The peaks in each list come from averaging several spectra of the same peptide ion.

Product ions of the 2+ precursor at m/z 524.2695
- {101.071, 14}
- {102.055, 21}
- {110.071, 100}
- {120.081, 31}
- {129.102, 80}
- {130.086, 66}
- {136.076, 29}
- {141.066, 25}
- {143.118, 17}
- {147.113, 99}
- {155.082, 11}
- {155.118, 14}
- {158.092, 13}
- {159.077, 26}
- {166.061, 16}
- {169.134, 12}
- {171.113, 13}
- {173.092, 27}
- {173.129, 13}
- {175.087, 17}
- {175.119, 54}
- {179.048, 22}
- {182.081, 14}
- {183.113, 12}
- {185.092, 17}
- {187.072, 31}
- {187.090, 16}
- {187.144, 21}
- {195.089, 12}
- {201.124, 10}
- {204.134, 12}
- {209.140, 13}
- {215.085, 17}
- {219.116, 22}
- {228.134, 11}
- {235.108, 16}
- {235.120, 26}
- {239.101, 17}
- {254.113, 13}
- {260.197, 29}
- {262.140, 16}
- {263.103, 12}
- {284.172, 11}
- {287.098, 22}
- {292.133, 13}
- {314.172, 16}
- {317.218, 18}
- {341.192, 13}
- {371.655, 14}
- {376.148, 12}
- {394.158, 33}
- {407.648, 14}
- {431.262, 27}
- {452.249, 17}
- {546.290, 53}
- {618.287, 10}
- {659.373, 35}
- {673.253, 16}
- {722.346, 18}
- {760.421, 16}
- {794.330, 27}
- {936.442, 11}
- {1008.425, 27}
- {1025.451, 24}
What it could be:
1. ADTTLN(+0.98)NGLK - 0.70
2. ADTTLNN(+0.98)GLK - 0.30
Localization is not certain.
Source protein: D-xylose-binding periplasmic protein (xylF, P37387)
Protein positions: 289-298
Taxon: Escherichia coli
Peak assignments under the best match: y1-H2O (129.102), y1-NH3 (130.086), y1 (147.113), a2 (159.077), b2 (187.072), y2 (260.197), N(+0.98)NG internal (287.098), y3 (317.218), y4 (431.262), y5 (546.290), y6 (659.373), y7 (760.421)

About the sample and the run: Biological source: Escherichia coli. The fragmentation method was HCD.